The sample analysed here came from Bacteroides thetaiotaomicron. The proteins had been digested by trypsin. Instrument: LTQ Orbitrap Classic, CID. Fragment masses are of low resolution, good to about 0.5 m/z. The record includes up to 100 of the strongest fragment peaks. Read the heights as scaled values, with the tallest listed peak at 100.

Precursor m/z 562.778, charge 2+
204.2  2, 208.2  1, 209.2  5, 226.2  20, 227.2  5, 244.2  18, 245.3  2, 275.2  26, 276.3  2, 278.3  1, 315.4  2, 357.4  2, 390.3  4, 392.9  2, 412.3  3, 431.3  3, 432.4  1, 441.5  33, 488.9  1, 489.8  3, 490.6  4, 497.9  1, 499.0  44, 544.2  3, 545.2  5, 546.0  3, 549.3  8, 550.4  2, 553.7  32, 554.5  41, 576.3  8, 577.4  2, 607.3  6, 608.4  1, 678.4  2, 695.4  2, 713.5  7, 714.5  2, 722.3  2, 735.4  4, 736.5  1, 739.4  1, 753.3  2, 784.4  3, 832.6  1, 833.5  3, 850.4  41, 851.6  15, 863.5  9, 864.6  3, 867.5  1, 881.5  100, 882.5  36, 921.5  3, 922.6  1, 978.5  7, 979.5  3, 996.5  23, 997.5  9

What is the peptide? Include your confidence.
KDPAHWDAGK
Confidence in the match: 99%

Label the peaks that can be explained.
275.2	y3
390.3	y4
576.3	y5
713.5	y6
357.4	y6++
784.4	y7
881.5	y8
441.5	y8++
996.5	y9
499.0	y9++
244.2	b2
412.3	b4
549.3	b5
735.4	b6
850.4	b7
921.5	b8
863.5	y8-H2O
226.2	b2-H2O
833.5	b7-NH3
553.7	p-H2O++
550.4	b5 isotope
577.4	y5 isotope
714.5	y6 isotope
736.5	b6 isotope
851.6	b7 isotope
864.6	y8-H2O isotope
882.5	y8 isotope
922.6	b8 isotope
997.5	y9 isotope